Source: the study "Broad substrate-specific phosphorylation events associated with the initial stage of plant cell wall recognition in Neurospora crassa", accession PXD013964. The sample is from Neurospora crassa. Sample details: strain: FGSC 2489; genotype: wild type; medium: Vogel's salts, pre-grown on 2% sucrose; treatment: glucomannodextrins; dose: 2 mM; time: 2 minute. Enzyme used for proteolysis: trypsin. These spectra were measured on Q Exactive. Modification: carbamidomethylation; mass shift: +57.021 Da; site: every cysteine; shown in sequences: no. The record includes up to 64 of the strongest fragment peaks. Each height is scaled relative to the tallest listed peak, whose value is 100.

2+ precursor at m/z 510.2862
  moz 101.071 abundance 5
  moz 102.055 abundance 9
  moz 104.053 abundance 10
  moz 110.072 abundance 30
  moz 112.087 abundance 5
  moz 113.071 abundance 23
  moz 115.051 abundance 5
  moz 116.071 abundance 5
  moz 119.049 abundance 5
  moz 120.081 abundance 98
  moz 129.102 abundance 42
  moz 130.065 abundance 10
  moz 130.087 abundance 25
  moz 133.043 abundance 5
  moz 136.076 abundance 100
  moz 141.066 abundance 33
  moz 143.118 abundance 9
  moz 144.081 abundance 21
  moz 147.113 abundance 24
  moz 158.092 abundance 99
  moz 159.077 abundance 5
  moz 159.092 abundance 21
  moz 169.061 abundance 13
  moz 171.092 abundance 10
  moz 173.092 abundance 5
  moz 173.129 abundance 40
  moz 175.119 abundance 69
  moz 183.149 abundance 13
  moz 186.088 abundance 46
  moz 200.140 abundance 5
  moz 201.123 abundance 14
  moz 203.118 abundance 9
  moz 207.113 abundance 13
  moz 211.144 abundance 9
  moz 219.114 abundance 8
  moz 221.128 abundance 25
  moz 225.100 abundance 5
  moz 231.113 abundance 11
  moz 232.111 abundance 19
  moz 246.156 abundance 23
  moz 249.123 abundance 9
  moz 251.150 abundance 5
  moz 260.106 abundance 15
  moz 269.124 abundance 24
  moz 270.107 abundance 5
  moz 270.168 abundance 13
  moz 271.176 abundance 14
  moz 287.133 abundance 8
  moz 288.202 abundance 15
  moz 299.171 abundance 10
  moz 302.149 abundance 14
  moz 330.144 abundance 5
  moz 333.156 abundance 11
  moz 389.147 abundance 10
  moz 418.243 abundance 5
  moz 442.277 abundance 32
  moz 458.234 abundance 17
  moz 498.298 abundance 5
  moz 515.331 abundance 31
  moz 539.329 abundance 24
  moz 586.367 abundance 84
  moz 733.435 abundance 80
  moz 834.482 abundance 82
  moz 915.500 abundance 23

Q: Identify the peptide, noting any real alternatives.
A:
- NATFANILR | 0.99

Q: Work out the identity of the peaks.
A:
* 112.087 = immonium R-NH3
* 120.081 = immonium F
* 158.092 = a2
* 169.061 = b2-NH3
* 173.092 = int. AT
* 175.119 = y1
* 186.088 = b2
* 219.114 = int. FA
* 221.128 = int. TF-CO
* 231.113 = int. TF-H2O
* 249.123 = int. TF
* 269.124 = b3-H2O
* 270.107 = b3-NH3
* 271.176 = y2-NH3
* 287.133 = b3
* 288.202 = y2
* 299.171 = int. ANI
* 333.156 = int. FAN
* 498.298 = y4-NH3
* 515.331 = y4
* 586.367 = y5
* 733.435 = y6
* 834.482 = y7

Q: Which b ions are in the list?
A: b2 and b3.

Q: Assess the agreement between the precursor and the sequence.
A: Theory gives m/z 510.2853; the error is then +1.8 ppm.